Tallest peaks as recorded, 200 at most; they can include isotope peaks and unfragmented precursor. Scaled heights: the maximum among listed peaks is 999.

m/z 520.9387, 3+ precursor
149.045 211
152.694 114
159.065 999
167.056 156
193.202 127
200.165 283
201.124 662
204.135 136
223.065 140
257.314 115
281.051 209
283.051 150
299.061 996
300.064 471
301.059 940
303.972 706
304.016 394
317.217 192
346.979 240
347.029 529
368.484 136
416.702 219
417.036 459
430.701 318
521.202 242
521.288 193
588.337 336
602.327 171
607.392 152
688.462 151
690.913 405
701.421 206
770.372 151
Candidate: DLEHDLHLAAELGK [very likely]
Formula: C68H109N19O23; Backbone bonds with an ion: 5 of 13; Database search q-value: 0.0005; Precursor neutral mass: 1559.794 Da
Marked peaks: 204.135 y2+; 317.217 y3+; 588.337 y6+; 701.421 y7+; 602.327 y11++; 430.701 b7++; 201.124 a2+

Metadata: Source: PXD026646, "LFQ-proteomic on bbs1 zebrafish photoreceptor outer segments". Source species: Danio rerio. Sample details: material: photoreceptor outer segments (retina); genotype: bbs1 knockout; time: adult, 5 months; extract: sucrose gradient enriched outer segments. The digesting enzyme was trypsin. Instrument: Q Exactive HF (fragmentation by HCD).